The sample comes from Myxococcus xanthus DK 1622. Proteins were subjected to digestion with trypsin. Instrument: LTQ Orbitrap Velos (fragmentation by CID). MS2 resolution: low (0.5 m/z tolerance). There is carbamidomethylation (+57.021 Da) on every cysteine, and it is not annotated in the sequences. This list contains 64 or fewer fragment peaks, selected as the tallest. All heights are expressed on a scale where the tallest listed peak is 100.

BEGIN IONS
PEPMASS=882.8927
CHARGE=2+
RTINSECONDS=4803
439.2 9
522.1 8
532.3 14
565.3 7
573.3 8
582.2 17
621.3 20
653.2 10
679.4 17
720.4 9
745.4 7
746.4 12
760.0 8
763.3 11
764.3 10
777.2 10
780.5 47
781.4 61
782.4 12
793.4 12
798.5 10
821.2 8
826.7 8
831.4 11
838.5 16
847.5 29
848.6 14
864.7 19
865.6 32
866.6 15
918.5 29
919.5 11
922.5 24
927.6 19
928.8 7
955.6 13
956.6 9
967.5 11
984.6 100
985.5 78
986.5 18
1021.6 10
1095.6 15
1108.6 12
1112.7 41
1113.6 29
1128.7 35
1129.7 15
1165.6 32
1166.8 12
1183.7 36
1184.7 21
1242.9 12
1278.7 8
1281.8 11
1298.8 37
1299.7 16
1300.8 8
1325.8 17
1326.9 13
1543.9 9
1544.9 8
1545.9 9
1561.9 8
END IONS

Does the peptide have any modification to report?
No.

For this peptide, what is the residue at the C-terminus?
K (lysine).

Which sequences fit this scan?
{"MDGYDAQGFTFNTLGK": "99%"}

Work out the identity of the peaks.
y5+ = 532.3 | y6+ +F = 679.4 | y7+ +T = 780.5 | y8+ +F = 927.6 | y9+ +G = 984.6 | y10+ +Q = 1112.7 | y11+ +A = 1183.7 | y12+ +D = 1298.8 | y14++ +GY = 760.0 | b5+ = 582.2 | b6+ +A = 653.2 | b7+ +Q = 781.4 | b8+ +G = 838.5 | y10-NH3+ = 1095.6 | b5-NH3+ = 565.3 | b7-H2O+ = 763.3 | b14-H2O+ = 1543.9 | a4+ = 439.2 | b9-H2O+ or y9-NH3+ = 967.5 | b7+ iso1 = 782.4 | y8+ iso1 = 928.8 | y10+ iso1 = 1113.6 | y11+ iso1 = 1184.7 | y12+ iso1 = 1299.7

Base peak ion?
Ion: y9+. m/z: 984.6. Corresponds to the last 9 residues (GFTFNTLGK), charge 1+.

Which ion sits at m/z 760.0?
The ion observed at m/z 760.0 is y14++. It represents the last 14 residues (GYDAQGFTFNTLGK), charge 2+.

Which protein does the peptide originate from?
Lipoprotein (MXAN_6709, Q1CXP7), residues 260 to 275.

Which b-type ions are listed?
b5, b6, b7 and b8.